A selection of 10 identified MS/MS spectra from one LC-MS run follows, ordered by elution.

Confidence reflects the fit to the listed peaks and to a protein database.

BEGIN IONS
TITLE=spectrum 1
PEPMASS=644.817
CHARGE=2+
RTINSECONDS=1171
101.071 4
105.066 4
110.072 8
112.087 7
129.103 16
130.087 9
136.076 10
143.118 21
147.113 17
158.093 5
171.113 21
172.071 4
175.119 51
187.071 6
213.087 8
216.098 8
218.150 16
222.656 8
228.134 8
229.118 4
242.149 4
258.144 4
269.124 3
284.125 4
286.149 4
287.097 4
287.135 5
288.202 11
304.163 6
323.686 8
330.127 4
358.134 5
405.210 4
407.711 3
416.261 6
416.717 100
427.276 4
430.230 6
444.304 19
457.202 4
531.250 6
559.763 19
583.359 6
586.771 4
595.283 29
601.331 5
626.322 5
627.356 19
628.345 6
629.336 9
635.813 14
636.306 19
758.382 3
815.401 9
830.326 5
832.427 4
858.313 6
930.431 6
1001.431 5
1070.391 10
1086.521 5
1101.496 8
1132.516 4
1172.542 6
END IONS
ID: VAGNDGESDRLR
Estimated confidence: 99%
Monoisotopic mass: 1287.6167 Da
Taxon: Caenorhabditis elegans
Annotation: 175.119 (y1), 288.202 (y2), 444.304 (y3), 832.427 (y7), 416.717 (y7(2+)), 531.250 (y9(2+)), 559.763 (y10(2+)), 595.283 (y11(2+)), 171.113 (b2), 228.134 (b3), 457.202 (b5), 1001.431 (b10), 158.093 (y1-NH3), 427.276 (y3-NH3), 629.336 (y5-NH3), 758.382 (y6-NH3), 815.401 (y7-NH3), 407.711 (y7-H2O(2+)), 930.431 (y8-NH3), 1101.496 (y10-NH3), 586.771 (y11-NH3(2+)), 143.118 (a2), 635.813 (precursor-H2O(2+)), 636.306 (precursor-NH3(2+)), 172.071 (int GN), 187.071 (int GE), 287.097 (int GND), 358.134 (int AGND), 112.087 (R-NH3 immonium)

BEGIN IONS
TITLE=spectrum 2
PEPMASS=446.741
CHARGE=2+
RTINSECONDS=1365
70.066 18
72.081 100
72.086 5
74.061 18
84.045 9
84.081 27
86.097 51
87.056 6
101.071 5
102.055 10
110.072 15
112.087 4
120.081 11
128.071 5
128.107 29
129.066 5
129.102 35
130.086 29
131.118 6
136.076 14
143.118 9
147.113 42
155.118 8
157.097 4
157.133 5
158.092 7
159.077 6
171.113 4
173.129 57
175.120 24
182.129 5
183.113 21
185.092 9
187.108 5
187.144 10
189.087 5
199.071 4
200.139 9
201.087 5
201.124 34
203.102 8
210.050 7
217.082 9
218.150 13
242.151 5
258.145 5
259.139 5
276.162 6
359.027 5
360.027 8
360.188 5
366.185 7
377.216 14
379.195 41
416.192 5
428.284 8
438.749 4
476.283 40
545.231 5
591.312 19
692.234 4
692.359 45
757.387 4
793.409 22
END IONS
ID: VTTDVTTR
Estimated confidence: 99%
Monoisotopic mass: 891.4662 Da
Taxon: Caenorhabditis elegans
Annotation: 175.120 (y1), 377.216 (y3), 476.283 (y4), 591.312 (y5), 692.359 (y6), 793.409 (y7), 201.124 (b2), 158.092 (y1-NH3), 259.139 (y2-NH3), 360.188 (y3-NH3), 183.113 (b2-H2O), 173.129 (a2), 185.092 (int TT-H2O), 189.087 (int TD-CO), 199.071 (int TD-H2O), 203.102 (int TT), 217.082 (int TD), 72.081 (V immonium), 74.061 (T immonium), 112.087 (R-NH3 immonium)

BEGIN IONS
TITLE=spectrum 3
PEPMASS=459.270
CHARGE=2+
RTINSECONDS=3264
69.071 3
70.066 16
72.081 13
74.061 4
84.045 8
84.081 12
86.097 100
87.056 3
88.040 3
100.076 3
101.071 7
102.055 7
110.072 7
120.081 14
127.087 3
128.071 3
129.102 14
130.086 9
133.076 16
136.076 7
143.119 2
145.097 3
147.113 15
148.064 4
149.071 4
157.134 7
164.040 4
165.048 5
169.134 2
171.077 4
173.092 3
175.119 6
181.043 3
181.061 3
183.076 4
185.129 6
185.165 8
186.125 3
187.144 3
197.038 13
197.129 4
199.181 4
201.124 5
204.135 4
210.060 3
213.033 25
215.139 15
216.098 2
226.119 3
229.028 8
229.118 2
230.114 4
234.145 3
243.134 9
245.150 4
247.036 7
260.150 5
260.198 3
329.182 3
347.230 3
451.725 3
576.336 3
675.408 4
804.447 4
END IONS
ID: IEVTQLSK
Estimated confidence: 99%
Monoisotopic mass: 916.5229 Da
Taxon: Caenorhabditis elegans
Annotation: 147.113 (y1), 234.145 (y2), 347.230 (y3), 576.336 (y5), 675.408 (y6), 804.447 (y7), 243.134 (b2), 129.102 (y1-H2O), 130.086 (y1-NH3), 215.139 (a2), 329.182 (int VTQ), 72.081 (V immonium), 74.061 (T immonium), 84.045 (E-H2O immonium), 84.081 (K-NH3 immonium), 86.097 (L/I immonium), 101.071 (Q immonium), 102.055 (E immonium)

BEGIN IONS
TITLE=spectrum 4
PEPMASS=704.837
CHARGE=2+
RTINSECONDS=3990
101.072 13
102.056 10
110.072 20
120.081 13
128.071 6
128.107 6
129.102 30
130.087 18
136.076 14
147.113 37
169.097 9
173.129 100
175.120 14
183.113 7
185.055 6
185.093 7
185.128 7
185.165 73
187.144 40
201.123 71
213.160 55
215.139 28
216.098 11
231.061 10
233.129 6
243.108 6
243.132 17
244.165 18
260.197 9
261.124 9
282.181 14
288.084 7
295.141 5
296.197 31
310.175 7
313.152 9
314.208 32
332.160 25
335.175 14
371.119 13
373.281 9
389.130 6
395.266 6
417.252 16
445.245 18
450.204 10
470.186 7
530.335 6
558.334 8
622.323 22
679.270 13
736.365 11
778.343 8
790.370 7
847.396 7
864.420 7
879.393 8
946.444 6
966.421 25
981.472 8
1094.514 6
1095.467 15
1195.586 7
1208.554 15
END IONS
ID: TVLESTVNDDGMK
Estimated confidence: 99%
Monoisotopic mass: 1407.6552 Da
Taxon: Caenorhabditis elegans
Annotation: 147.113 (y1), 335.175 (y3), 450.204 (y4), 679.270 (y6), 778.343 (y7), 879.393 (y8), 966.421 (y9), 1095.467 (y10), 1208.554 (y11), 201.123 (b2), 314.208 (b3), 129.102 (y1-H2O), 130.087 (y1-NH3), 261.124 (y2-NH3), 183.113 (b2-H2O), 296.197 (b3-H2O), 173.129 (a2), 288.084 (int DDG), 102.056 (E immonium)

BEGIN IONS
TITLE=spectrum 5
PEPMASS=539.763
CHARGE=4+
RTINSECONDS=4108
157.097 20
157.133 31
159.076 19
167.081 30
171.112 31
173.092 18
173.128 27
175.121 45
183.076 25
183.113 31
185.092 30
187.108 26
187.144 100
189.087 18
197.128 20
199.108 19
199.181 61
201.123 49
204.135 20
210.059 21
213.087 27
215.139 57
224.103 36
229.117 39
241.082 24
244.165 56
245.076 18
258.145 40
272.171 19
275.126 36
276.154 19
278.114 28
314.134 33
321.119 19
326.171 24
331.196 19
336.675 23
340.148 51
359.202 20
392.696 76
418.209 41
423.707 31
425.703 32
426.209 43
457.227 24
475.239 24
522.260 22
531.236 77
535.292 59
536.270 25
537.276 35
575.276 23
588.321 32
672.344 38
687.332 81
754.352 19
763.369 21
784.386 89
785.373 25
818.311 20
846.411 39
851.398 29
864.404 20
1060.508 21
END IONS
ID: HHSLIEEVDGPSAPPANEEK
Estimated confidence: 90%
Monoisotopic mass: 2155.0182 Da
Taxon: Caenorhabditis elegans
Annotation: 276.154 (y2), 687.332 (y6), 784.386 (y7), 392.696 (y7(2+)), 275.126 (b2), 475.239 (b4), 588.321 (b5), 846.411 (b7), 423.707 (b7(2+)), 1060.508 (b9), 258.145 (y2-H2O), 457.227 (b4-H2O), 229.117 (b4-H2O(2+))

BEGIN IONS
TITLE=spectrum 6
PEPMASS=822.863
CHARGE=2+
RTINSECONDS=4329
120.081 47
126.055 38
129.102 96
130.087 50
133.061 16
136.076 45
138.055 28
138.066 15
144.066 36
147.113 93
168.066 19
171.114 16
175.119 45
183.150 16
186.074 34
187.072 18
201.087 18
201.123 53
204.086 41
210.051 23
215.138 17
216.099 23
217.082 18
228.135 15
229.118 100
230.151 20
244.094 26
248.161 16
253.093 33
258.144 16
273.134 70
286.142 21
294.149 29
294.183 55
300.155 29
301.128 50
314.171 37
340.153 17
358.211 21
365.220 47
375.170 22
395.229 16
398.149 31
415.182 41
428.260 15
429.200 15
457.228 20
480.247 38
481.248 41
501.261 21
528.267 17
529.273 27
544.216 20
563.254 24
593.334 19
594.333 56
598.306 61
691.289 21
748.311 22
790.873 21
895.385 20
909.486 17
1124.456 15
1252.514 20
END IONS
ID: HYDQFGFNDQVM[Oxidation]K
Estimated confidence: 99%
Monoisotopic mass: 1643.7038 Da
Taxon: Caenorhabditis elegans
Annotation: 147.113 (y1), 294.149 (y2), 301.128 (b2), 544.216 (b4), 691.289 (b5), 748.311 (b6), 895.385 (b7), 1124.456 (b9), 1252.514 (b10), 129.102 (y1-H2O), 130.087 (y1-NH3), 230.151 (y2-CH4SO), 398.149 (b3-H2O), 273.134 (a2), 375.170 (int QVM[Oxidation]), 120.081 (F immonium), 136.076 (Y immonium)

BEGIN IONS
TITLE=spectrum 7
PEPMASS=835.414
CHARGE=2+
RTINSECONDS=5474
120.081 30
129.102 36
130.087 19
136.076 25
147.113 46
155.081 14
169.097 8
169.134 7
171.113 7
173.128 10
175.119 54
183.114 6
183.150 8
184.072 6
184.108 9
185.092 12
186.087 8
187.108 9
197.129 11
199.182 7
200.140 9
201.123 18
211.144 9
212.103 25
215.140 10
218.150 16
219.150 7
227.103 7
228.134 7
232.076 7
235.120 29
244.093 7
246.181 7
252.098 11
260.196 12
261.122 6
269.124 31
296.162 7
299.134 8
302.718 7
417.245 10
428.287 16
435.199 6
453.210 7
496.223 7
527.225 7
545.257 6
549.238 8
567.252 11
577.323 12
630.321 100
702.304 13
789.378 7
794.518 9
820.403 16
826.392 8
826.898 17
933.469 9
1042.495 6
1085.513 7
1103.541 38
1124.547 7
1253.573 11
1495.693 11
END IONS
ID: [Gln->pyro-Glu]-QLADSLNRENELER
Estimated confidence: 90%
Monoisotopic mass: 1668.8067 Da
Taxon: Caenorhabditis elegans
Annotation: 175.119 (y1), 417.245 (y3), 789.378 (y6), 630.321 (y10(2+)), 296.162 (b3), 1124.547 (b10), 1253.573 (b11), 1495.693 (b13), 1042.495 (y8-NH3), 197.129 (a2), 826.392 (precursor-H2O(2+)), 826.898 (precursor-NH3(2+))

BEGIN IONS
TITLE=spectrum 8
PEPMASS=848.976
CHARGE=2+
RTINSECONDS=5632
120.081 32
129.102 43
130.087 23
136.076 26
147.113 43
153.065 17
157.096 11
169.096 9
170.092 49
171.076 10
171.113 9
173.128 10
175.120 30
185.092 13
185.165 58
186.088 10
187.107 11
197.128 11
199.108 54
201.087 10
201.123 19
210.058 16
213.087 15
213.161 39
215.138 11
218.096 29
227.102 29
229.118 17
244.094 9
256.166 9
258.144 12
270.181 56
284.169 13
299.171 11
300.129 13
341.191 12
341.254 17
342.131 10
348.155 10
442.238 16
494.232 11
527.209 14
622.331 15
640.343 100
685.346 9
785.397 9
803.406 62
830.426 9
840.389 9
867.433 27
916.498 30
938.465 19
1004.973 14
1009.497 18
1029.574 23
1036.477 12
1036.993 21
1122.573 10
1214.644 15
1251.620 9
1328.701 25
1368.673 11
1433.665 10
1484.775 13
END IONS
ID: IVGVNGQLIYPTTGHK
Estimated confidence: 99%
Monoisotopic mass: 1695.9308 Da
Taxon: Caenorhabditis elegans
Annotation: 147.113 (y1), 284.169 (y2), 341.191 (y3), 442.238 (y4), 640.343 (y6), 803.406 (y7), 916.498 (y8), 1029.574 (y9), 1214.644 (y11), 1328.701 (y12), 1484.775 (y14), 213.161 (b2), 270.181 (b3), 129.102 (y1-H2O), 130.087 (y1-NH3), 622.331 (y6-H2O), 785.397 (y7-H2O), 185.165 (a2), 157.096 (int VG), 171.113 (int PT-CO), 186.088 (int GQ), 199.108 (int PT), 256.166 (int VGV), 299.171 (int GQL), 300.129 (int NGQ), 494.232 (int PTTGH), 136.076 (Y immonium)

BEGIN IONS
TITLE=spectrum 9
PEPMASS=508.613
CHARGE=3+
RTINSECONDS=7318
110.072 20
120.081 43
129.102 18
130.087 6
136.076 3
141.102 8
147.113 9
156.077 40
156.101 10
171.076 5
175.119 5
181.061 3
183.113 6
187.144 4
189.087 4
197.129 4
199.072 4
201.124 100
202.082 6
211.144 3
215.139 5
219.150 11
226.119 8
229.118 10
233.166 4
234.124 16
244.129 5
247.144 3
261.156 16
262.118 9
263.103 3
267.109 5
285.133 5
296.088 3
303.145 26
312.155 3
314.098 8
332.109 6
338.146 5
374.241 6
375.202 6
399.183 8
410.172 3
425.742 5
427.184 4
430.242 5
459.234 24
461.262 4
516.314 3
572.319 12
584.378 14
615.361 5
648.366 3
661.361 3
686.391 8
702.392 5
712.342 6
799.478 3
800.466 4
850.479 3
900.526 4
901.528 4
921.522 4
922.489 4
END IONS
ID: DINFLAHEPIINK
Estimated confidence: 99%
Monoisotopic mass: 1522.8144 Da
Taxon: Caenorhabditis elegans
Annotation: 147.113 (y1), 261.156 (y2), 374.241 (y3), 584.378 (y5), 850.479 (y7), 425.742 (y7(2+)), 921.522 (y8), 461.262 (y8(2+)), 648.366 (y11(2+)), 229.118 (b2), 129.102 (y1-H2O), 130.087 (y1-NH3), 244.129 (y2-NH3), 201.124 (a2), 211.144 (int PI), 234.124 (int NF-CO), 262.118 (int NF), 267.109 (int HE), 338.146 (int AHE), 375.202 (int INF), 110.072 (H immonium), 120.081 (F immonium)
Likely also present: VFFDITIAGKPTGR (3+), giving 175.119 (y1), 247.144 (b2), 430.242 (y4), 615.361 (y6), 686.391 (y7), 799.478 (y8), 900.526 (y9)

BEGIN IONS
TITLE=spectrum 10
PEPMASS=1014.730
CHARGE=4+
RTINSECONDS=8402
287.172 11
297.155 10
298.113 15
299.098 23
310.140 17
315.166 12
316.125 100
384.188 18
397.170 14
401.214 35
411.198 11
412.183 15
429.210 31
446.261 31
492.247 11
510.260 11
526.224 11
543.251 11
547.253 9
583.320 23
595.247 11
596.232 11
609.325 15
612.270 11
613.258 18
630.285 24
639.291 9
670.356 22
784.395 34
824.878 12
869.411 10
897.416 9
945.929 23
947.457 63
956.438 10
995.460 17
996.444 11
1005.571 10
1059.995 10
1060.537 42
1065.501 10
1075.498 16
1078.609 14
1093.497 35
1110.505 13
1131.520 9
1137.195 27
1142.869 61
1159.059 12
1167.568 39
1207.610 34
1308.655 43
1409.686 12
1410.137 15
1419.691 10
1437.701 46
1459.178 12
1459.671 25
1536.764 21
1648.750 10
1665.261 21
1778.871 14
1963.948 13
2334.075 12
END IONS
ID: NSGGINSPPDSIVMESHPSWGQGGQVETFLYNSHGIEK
Estimated confidence: 99%
Monoisotopic mass: 4054.8756 Da
Taxon: Caenorhabditis elegans
Annotation: 446.261 (y4), 583.320 (y5), 670.356 (y6), 784.395 (y7), 947.457 (y8), 1060.537 (y9), 1207.610 (y10), 1308.655 (y11), 1437.701 (y12), 1536.764 (y13), 1778.871 (y16), 1963.948 (y18), 1167.568 (y21(2+)), 1459.178 (y26(2+)), 1665.261 (y30(2+)), 1142.869 (y31(3+)), 316.125 (b4), 429.210 (b5), 543.251 (b6), 630.285 (b7), 384.188 (y7-NH3(2+)), 1419.691 (y12-H2O), 1159.059 (y21-NH3(2+)), 298.113 (b4-H2O), 299.098 (b4-NH3), 411.198 (b5-H2O), 412.183 (b5-NH3), 526.224 (b6-NH3), 612.270 (b7-H2O), 613.258 (b7-NH3), 401.214 (a5), 297.155 (int INS-H2O), 310.140 (int PPD), 315.166 (int INS), 397.170 (int SPPD), 609.325 (int PPDSIV), 1459.671 (y26(2+)+i)

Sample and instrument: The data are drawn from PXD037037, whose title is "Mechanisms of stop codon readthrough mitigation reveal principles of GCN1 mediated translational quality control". Species in the dataset: Caenorhabditis elegans and Homo sapiens. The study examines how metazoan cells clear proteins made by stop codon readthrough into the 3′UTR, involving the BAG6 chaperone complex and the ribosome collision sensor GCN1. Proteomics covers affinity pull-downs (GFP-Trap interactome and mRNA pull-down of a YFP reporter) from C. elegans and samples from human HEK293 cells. Proteins were cut into peptides with trypsin. Tandem mass spectra were obtained on Q Exactive HF by means of HCD fragmentation.